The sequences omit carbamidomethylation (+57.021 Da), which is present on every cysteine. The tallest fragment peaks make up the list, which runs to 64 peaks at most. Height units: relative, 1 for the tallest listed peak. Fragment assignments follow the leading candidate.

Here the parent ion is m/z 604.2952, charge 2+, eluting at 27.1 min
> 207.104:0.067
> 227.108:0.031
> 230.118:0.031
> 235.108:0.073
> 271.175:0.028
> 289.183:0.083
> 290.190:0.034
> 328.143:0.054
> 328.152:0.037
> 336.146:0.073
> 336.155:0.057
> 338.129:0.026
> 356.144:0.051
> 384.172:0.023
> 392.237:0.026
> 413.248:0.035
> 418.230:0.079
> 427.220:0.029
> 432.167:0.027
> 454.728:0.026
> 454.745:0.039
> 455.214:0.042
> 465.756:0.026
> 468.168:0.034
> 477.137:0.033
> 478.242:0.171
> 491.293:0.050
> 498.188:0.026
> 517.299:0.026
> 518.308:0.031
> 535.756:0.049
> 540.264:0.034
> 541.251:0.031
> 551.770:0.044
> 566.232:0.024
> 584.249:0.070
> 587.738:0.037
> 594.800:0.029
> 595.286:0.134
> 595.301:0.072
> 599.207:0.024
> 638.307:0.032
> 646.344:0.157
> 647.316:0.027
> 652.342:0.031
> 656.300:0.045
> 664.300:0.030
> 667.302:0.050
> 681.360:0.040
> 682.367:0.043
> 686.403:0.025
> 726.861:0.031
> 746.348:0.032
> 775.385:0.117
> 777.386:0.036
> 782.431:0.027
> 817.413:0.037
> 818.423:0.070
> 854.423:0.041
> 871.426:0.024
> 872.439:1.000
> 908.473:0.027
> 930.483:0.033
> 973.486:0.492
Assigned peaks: 235.108 b2; 271.175 y3-H2O; 328.152 int TPE; 336.155 b3; 356.144 int PEE; 418.230 y4; 455.214 int PEEV; 478.242 y9-H2O++; 517.299 y5; 551.770 y10-H2O++; 595.286 p-H2O++; 646.344 y6; 775.385 y7; 854.423 y8-H2O; 872.439 y8; 973.486 y9
Best match: SFTPEEVEAAK, confident
Elemental formula: C53H82N12O20
Precursor error: -0.8 ppm
Intensity explained: 58%
Cleavages seen: 6 of 10
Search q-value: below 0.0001
Protein: Protein FlbE (flbE, Q04953)
Position in protein: 31-41
Protein's organism: Caulobacter vibrioides
Measured neutral mass: 1206.576 Da
Order not fixed by the main ion series: S1-F2, E8-K11

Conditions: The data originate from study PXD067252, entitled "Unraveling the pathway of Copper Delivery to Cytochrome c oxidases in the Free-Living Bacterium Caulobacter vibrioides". Material from Caulobacter vibrioides NA1000 was analysed. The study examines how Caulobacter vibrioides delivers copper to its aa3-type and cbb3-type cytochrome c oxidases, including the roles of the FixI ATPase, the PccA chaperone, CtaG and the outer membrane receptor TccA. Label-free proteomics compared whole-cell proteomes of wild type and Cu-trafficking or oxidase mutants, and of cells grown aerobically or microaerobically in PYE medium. The proteins were cleaved with trypsin. The instrument in this experiment was timsTOF Pro.